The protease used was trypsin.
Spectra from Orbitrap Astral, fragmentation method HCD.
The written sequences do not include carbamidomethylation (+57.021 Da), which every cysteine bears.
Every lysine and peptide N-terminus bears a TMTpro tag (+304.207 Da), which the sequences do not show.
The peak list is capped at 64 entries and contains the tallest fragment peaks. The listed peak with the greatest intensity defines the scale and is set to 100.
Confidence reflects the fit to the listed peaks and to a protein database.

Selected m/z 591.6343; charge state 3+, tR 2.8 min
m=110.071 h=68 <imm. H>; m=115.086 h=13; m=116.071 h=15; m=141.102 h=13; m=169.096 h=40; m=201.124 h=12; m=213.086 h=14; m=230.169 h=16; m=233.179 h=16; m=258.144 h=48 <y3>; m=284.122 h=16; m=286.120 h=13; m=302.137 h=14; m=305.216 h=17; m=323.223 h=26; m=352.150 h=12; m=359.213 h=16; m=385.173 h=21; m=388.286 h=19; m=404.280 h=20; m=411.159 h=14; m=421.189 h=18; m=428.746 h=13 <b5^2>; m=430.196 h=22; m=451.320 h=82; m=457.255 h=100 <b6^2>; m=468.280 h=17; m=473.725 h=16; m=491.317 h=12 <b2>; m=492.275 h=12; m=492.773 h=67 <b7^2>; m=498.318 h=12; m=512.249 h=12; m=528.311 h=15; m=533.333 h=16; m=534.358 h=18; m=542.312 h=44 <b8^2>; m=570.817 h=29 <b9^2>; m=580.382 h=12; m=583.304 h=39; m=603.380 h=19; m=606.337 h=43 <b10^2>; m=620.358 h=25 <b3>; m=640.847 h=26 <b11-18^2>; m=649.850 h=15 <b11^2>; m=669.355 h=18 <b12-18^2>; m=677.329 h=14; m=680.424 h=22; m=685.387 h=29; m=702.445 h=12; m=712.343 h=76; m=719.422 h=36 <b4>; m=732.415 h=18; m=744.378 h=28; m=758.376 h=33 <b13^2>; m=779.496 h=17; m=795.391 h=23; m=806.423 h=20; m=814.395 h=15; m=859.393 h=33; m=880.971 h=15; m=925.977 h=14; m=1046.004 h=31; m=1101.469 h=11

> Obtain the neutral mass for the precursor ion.
In daltons, 1771.881, from (m/z − 1.00728) × 3.

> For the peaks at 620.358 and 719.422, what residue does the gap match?
The gap is 99.064, which matches valine (V), residue mass 99.068.

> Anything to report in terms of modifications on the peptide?
No reportable modification.

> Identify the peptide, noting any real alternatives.
SVEVHGAVGASGCPAA (0.99)

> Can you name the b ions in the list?
b2, b3, b4, b5, b6, b7, b8, b9, b10, b11 and b13.

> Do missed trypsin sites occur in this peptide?
No site was missed.